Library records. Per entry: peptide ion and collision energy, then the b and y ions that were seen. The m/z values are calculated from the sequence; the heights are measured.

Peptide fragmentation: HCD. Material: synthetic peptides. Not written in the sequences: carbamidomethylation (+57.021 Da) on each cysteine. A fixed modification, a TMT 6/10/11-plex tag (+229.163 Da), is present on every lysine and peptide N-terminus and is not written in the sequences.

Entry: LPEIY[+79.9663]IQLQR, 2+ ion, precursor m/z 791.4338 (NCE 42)
175.1190	62	y1
303.1775	23	y2
343.2543	100	b1
416.2616	19	y3
440.3070	4	b2
544.3202	15	y4
569.3496	28	b3
620.3103	1	y9(2+)
657.4042	10	y5
682.4337	30	b4
900.4339	8	y6
925.4634	17	b5
1013.5179	10	y7
1038.5474	4	b6
1166.6060	3	b7
1239.6133	30	y9

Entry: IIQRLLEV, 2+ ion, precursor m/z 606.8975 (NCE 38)
118.0863	8	y1
247.1288	10	y2
343.2543	100	b1
370.7527	63	b4(2+)
427.2947	19	b5(2+)
456.3383	60	b2
483.8367	37	b6(2+)
548.3580	89	b7(2+)
584.3969	28	b3
629.3981	9	y5
757.4567	11	y6
870.5407	58	y7
1095.7087	8	b7

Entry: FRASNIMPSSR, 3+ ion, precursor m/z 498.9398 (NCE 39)
175.1190	46	y1
223.6215	13	y4(2+)
262.1510	6	y2
267.1735	16	b2(2+)
302.6920	2	b3(2+)
346.2081	4	b4(2+)
349.1830	12	y3
377.2386	7	b1
403.2296	53	b5(2+)
446.2358	100	y4
459.7716	48	b6(2+)
525.2918	42	b7(2+)
559.7904	2	y10(2+)
573.8182	5	b8(2+)
577.2762	35	y5
617.3342	9	b9(2+)
660.8502	8	b10(2+)
690.3604	8	y6
804.4033	4	y7
805.4518	11	b5
891.4353	4	y8
918.5359	6	b6
962.4724	5	y9
1049.5763	4	b7

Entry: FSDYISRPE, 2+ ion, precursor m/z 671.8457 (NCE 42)
148.0604	2	y1
245.1132	52	y2
377.2386	14	b1
401.2143	3	y3
464.2707	7	b2
488.2463	7	y4
549.7927	6	b7(2+)
579.2976	100	b3
598.3191	2	b8(2+)
601.3304	4	y5
742.3609	53	b4
764.3937	45	y6
855.4450	16	b5
879.4207	4	y7
942.4770	8	b6
966.4527	12	y8

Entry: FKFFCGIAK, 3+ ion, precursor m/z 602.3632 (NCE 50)
367.7519	26	b2(2+)
376.2757	100	y1
377.2386	67	b1
441.2861	21	b3(2+)
447.3128	73	y2
514.8203	16	b4(2+)
560.3969	9	y3
594.8356	12	b5(2+)
617.4184	25	y4
623.3464	8	b6(2+)
734.4965	18	b2
777.4490	15	y5
881.5649	7	b3
924.5175	7	y6
1028.6333	4	b4
1071.5858	7	y7
1245.6854	6	b6

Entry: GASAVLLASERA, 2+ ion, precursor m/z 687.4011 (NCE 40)
246.1561	42	y2
287.1917	28	b1
358.2288	20	b2
375.1987	7	y3
445.2608	20	b3
462.2307	10	y4
516.2979	60	b4
533.2678	10	y5
615.3663	100	b5
642.8773	9	b11(2+)
646.3519	8	y6
728.4504	82	b6
759.4359	10	y7
841.5345	20	b7
858.5043	9	y8
912.5716	8	b8
929.5414	6	y9
999.6036	3	b9
1016.5735	9	y10
1087.6106	4	y11
1128.6462	4	b10

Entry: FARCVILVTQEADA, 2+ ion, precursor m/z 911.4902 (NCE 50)
205.0819	31	y2
377.2386	100	b1
448.2757	73	b2
545.3257	33	b7(2+)
594.8599	6	b8(2+)
604.3768	51	b3
764.4075	22	b4
863.4759	41	b5
976.5600	39	b6
1089.6440	22	b7
1188.7124	4	b8

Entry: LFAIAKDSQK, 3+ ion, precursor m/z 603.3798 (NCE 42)
343.2543	100	b1
376.2757	61	y1
490.3227	62	b2
504.3343	14	y2
532.3292	9	y5(2+)
551.8730	8	b6(2+)
561.3598	63	b3
567.8478	19	y6(2+)
591.3663	72	y3
609.3865	29	b7(2+)
624.3898	14	y7(2+)
652.9026	6	b8(2+)
659.9084	17	y8(2+)
674.4438	31	b4
706.3933	28	y4
716.9318	6	b9(2+)
733.4426	31	y9(2+)
745.4810	15	b5
1063.6511	10	y5
1134.6884	8	y6
1247.7723	3	y7
1318.8094	2	y8
1432.8564	3	b9